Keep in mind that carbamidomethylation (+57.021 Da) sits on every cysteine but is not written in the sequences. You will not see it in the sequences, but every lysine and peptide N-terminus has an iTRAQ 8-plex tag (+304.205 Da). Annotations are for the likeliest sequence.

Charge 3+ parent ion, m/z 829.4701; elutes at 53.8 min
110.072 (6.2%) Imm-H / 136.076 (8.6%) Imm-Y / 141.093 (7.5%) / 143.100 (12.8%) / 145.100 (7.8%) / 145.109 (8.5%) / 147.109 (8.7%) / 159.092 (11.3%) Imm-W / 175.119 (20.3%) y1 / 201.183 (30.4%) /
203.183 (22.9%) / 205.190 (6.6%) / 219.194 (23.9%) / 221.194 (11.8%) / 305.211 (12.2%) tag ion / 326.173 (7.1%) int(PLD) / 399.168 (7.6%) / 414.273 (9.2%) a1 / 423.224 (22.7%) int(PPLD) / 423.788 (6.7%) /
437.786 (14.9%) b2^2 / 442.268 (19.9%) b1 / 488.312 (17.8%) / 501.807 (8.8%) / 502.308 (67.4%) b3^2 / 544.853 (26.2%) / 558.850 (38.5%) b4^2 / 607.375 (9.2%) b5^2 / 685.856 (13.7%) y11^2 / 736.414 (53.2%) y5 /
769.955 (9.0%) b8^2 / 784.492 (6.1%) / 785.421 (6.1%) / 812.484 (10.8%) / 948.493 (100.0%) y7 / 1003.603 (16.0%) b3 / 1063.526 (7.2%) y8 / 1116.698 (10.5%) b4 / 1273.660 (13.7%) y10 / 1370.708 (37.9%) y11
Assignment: HKELPPLDPDWLYVR
P(correct): 0.99
Mods: only the fixed ones
Molecular formula: C103[13C]14H180N28[15N]2O29
Calculated mass: 2485.3943 Da
Mass error: -2.3 ppm
Order not shown by the fragments: P6-L7, P9-D10, W11-V14

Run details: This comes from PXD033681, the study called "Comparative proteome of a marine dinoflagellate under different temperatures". Sample from Prorocentrum donghaiense. Digestion protease: trypsin. Tandem mass spectra were obtained on Q Exactive by means of HCD fragmentation.